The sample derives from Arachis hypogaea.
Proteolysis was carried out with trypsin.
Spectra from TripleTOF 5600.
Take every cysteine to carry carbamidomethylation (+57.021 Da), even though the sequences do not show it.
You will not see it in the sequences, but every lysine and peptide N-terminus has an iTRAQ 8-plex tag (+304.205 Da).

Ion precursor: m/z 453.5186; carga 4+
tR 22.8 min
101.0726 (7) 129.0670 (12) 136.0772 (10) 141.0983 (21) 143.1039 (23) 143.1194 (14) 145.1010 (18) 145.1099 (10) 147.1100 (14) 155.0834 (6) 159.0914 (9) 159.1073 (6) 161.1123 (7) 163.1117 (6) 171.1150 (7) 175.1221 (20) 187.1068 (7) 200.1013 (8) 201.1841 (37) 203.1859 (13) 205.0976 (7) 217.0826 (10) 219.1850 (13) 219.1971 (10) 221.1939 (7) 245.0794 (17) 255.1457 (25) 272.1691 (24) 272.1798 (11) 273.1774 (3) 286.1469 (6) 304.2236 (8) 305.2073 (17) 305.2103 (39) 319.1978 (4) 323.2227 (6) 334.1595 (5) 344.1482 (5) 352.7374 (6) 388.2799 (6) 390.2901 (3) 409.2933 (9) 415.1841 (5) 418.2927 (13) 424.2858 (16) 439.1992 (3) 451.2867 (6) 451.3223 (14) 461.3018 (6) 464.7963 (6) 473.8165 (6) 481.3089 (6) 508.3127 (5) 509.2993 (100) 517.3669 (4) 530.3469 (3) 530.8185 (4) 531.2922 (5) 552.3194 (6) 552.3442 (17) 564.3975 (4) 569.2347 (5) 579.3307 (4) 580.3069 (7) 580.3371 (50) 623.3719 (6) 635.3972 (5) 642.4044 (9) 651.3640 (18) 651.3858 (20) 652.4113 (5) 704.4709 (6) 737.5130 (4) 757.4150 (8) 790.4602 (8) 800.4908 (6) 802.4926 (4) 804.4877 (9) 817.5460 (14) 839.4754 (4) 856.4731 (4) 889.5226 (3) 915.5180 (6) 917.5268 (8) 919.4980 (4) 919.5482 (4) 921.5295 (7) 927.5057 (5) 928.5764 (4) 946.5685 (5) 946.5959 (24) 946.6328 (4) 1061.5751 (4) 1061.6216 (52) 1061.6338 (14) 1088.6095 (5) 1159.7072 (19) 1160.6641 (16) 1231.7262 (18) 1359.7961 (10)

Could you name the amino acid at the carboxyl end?
R, that is, arginine.

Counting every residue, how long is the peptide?
It has 11 residues.

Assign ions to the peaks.
y1 at 175.12, internal-GAA at 200.10, y2-NH3 at 255.15, y2 at 272.17, tag ion at 305.21, y3^2 at 352.74, internal-AVDE at 415.18, a1 at 424.29, y5-H2O^2 at 464.80, a2 at 481.31, b2 at 509.30, a3 at 552.34, b3 at 580.34, y3 at 704.47, internal-DELK at 790.46, y4 at 817.55, y5-H2O at 928.58, y5 at 946.60, y6 at 1061.62, y8 at 1231.73, y10 at 1359.80

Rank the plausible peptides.
1. FGAAVDELKPR 99%